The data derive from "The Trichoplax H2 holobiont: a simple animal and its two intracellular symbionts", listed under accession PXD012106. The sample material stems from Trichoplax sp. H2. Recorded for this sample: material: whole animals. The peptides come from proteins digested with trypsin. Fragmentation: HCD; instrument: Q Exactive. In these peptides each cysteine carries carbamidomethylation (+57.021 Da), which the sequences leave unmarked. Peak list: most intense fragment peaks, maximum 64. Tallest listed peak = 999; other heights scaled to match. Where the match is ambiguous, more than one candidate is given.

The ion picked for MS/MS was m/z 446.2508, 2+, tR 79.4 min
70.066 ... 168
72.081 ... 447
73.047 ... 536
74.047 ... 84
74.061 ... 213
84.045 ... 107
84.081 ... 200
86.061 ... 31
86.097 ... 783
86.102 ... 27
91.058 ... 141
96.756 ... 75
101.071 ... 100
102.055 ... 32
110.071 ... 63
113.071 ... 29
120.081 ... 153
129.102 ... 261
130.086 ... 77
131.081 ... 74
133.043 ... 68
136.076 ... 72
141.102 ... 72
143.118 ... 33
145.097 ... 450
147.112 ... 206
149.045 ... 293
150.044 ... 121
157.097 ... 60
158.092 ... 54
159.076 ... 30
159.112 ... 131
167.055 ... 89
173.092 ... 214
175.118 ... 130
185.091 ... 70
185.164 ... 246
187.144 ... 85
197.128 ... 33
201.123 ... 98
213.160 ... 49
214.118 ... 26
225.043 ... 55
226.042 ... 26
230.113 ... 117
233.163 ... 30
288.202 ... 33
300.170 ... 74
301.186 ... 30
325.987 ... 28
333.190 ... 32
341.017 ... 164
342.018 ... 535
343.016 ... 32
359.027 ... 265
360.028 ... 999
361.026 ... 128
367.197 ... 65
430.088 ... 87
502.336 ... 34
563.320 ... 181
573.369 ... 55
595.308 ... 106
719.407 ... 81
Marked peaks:
- a2, 145.097
- V immonium, 72.081
- y1-18, 129.102
- b2, 173.092
- a1, 74.061
- y1, 147.112
- K-17 immonium, 84.081
- y5, 563.320
- P immonium, 70.066
- b3, 230.113
- y7, 719.407
- y1-17, 130.086
- Y immonium, 136.076
- y3, 367.197
Possible identities:
1. TAGVPVGYK	99%
Theoretical neutral mass: 890.4862 Da
Bonds covered: 5 of 8
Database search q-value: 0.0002
Protein match: Peptidyl-prolyl cis-trans isomerase (TRIADDRAFT_27270, B3RZX1)
Measured neutral mass: 890.487 Da
Order taken from the database: T1-A2, P5-V6, G7-Y8